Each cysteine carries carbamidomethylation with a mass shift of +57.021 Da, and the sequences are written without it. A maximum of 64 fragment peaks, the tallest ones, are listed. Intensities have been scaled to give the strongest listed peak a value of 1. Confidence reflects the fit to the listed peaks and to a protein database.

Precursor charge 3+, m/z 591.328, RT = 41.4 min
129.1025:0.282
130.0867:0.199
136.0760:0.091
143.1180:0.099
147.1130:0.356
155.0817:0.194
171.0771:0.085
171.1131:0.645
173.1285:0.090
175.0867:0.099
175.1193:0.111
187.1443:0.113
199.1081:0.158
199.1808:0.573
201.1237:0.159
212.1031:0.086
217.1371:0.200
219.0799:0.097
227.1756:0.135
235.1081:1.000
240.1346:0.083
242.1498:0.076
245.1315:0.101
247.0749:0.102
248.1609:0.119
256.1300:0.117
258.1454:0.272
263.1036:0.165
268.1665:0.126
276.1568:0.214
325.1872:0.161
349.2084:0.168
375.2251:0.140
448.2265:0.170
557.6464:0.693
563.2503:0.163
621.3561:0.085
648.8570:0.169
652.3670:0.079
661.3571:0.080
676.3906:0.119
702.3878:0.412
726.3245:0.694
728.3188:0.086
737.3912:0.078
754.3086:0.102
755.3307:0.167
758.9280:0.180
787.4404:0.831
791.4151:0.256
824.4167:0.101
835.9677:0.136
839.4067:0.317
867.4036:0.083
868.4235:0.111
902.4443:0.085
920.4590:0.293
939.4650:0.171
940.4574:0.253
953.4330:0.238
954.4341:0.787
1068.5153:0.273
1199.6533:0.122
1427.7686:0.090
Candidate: TPGLTNVRPVSFQVEK
Match probability: 99%
Close rivals: none in contention
Modifications: none | Formula: C79H130N22O24 | Share of listed intensity explained: 34% | Bonds covered: 8 of 15 | Neutral mass: 1770.962 Da | Residues whose order the peaks leave open: T5-V10, S11-Q13
Fragment assignments:
| m/z | ion |
|---|---|
| 147.1130 | y1 |
| 276.1568 | y2 |
| 375.2251 | y3 |
| 737.3912 | y6 |
| 702.3878 | y12^2 |
| 758.9280 | y13^2 |
| 787.4404 | y14^2 |
| 835.9677 | y15^2 |
| 557.6464 | y15^3 |
| 199.1081 | b2 |
| 256.1300 | b3 |
| 129.1025 | y1-H2O |
| 130.0867 | y1-NH3 |
| 258.1454 | y2-H2O |
| 171.1131 | a2 |
| 268.1665 | internal PGL |

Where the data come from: Apparently 1 µg total protein injected on a Q Exactive with a 12 cm column at room temperature; acetic acid may have been used in extraction. Protease for the digest: trypsin. Ion dissociation was performed by HCD.